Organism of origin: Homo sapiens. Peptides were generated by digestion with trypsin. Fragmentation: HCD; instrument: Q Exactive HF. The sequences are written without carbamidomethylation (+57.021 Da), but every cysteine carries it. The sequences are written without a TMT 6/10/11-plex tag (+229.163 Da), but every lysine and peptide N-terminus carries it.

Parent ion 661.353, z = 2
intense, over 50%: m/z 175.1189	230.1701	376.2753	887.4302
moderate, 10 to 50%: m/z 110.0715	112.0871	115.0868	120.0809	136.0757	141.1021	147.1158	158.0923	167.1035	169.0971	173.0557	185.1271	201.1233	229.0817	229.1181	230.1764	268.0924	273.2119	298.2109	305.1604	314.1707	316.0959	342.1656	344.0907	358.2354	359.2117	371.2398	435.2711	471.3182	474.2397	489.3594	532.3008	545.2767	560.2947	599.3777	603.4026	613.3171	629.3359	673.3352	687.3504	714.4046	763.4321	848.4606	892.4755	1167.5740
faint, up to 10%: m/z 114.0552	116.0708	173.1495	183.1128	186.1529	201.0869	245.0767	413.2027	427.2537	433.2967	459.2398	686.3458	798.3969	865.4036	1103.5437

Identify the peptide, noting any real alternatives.
EDAQVDLFR
Estimated confidence: 99%

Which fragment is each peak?
y1 175.1189 | y3 435.2711 | y7 848.4606 | b1 359.2117 | b2 474.2397 | b3 545.2767 | b4 673.3352 | b6 887.4302 | y1-NH3 158.0923 | y2-NH3 305.1604 | imm R-NH3 112.0871 | imm F 120.0809 | cleaved tag 230.1701

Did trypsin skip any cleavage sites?
The peptide contains none.

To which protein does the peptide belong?
Multidrug resistance-associated protein 1 (ABCC1, P33527), residues 163 to 171.

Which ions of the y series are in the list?
y1, y3 and y7.